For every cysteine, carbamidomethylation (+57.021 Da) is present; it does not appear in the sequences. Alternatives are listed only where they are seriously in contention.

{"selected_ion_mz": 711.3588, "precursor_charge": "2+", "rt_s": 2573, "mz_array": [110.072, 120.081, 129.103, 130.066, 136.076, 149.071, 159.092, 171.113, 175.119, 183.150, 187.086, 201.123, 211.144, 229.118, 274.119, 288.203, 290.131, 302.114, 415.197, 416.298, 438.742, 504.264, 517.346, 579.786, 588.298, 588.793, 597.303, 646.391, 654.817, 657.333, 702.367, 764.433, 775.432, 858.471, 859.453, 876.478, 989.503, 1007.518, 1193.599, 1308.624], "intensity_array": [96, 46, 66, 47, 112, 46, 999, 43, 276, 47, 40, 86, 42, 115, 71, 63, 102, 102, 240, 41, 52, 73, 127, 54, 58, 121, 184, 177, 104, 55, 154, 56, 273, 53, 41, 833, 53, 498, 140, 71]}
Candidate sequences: {"LDWMTEETKLR": 0.99}
Elemental formula: C62H100N16O20S
Explained intensity: 83%
Bond coverage: 10 of 10
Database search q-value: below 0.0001
Taxon: Frankia alni
Annotated peaks: 175.12 y1, 288.20 y2, 416.30 y3, 517.35 y4, 646.39 y5, 775.43 y6, 876.48 y7, 438.74 y7²⁺, 1007.52 y8, 504.26 y8²⁺, 1193.60 y9, 597.30 y9²⁺, 1308.62 y10, 654.82 y10²⁺, 229.12 b2, 415.20 b3, 858.47 y7-H2O, 859.45 y7-NH3, 989.50 y8-H2O, 588.30 y9-H2O²⁺, 588.79 y9-NH3²⁺, 201.12 a2, 274.12 internal-DW-CO, 302.11 internal-DW, 159.09 W immonium

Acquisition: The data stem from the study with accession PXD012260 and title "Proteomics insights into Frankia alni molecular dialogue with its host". Species: Frankia alni ACN14a. Sample details: strain: ACN14a. The digestion used trypsin. Instrument of acquisition: Q Exactive.